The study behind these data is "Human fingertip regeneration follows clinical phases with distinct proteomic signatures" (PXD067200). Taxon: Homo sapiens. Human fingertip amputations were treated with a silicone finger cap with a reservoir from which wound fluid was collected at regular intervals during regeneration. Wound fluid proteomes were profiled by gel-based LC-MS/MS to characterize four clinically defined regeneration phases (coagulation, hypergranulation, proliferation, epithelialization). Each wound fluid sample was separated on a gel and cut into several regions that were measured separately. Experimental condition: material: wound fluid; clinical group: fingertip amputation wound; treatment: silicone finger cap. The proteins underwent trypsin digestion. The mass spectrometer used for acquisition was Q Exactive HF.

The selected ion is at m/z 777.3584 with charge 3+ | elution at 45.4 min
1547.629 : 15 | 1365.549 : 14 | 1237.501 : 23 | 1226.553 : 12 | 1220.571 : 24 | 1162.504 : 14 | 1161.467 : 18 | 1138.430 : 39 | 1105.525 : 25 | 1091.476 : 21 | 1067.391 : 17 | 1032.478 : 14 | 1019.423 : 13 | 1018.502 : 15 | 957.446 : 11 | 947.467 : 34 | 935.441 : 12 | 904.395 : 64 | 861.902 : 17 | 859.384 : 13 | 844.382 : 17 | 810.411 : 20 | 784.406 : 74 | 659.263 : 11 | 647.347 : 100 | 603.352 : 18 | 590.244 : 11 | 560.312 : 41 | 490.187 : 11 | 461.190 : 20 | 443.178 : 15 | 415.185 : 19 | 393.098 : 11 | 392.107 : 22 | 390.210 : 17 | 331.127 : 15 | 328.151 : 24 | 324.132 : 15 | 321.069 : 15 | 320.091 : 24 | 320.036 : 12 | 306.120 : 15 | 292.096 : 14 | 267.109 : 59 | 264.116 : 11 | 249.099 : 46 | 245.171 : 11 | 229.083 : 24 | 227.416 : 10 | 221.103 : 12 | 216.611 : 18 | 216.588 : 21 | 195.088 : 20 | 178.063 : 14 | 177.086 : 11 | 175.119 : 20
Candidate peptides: {"EHGHFSSLSQDSAYHSGIQSR": "99%"}
Mods: none; Elemental formula: C98H144N32O35; Backbone bonds with an ion: 13 of 20; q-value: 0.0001; Protein: Filaggrin (FLG, P20930); Taxon: Homo sapiens; Measured neutral mass: 2329.053 Da
Ions assigned:
* 175.119 = y1+
* 390.210 = y3+
* 560.312 = y5+
* 647.347 = y6+
* 784.406 = y7+
* 947.467 = y8+
* 1018.502 = y9+
* 1105.525 = y10+
* 1220.571 = y11+
* 861.902 = y16++
* 935.441 = y17++
* 1032.478 = y19++
* 267.109 = b2+
* 324.132 = b3+
* 461.190 = b4+
* 249.099 = b2-H2O+
* 306.120 = b3-H2O+
* 443.178 = b4-H2O+
* 590.244 = b5-H2O+
* 195.088 = int. HG
* 331.127 = int. SQD